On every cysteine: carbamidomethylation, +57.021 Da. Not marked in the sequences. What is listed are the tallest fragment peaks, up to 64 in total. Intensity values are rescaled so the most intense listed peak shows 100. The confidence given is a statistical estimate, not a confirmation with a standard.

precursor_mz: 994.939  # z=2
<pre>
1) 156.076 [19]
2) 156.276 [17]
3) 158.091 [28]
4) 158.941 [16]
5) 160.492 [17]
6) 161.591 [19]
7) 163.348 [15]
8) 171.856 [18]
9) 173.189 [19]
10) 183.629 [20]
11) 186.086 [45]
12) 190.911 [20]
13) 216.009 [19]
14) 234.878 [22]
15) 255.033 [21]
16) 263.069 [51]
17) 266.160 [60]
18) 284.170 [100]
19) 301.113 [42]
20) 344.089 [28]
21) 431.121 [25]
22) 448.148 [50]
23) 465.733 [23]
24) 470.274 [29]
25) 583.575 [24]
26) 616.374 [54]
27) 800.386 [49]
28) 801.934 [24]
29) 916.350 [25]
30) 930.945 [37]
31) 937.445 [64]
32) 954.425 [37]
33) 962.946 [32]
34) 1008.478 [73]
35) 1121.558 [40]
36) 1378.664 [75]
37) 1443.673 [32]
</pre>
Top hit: NADM[+15.9949]VSSM[+15.9949]LAHSDQSVHK
Confidence in the match: 99%
Competing matches: -
Modified residues: oxidation on M4 and oxidation on M8 | Formula: C79H129N25O31S2 | Intensity explained: 59% | Cleavages seen: 9 of 17 | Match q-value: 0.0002 | Source protein: Glycoside hydrolase family 92 (Fjoh_2358, A5FHD9) | Residues: 409-426 | Residues the ladder does not order: N1-A2, V5-M8, S12-Q14, S15-V16, H17-K18
Fragment assignments:
284.170: y2+
1378.664: y13-CH4SO+
1008.478: y9+
937.445: y8+
266.160: y2-H2O+
263.069: int. DM[+15.9949]
448.148: b4+
800.386: y7+
186.086: b2+
301.113: b3+
1121.558: y10+
962.946: precursor-CH4SO++
470.274: y4+
158.091: a2+
431.121: b4-NH3+

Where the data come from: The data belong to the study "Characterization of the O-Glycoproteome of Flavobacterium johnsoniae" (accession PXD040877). In terms of species, the sample is from Flavobacterium johnsoniae UW101. Sample details: strain: UW101; material: soluble fraction; extract: SDS-PAGE gel bands, trypsin digest. The digesting enzyme was trypsin. Instrument of acquisition: Orbitrap Fusion Lumos.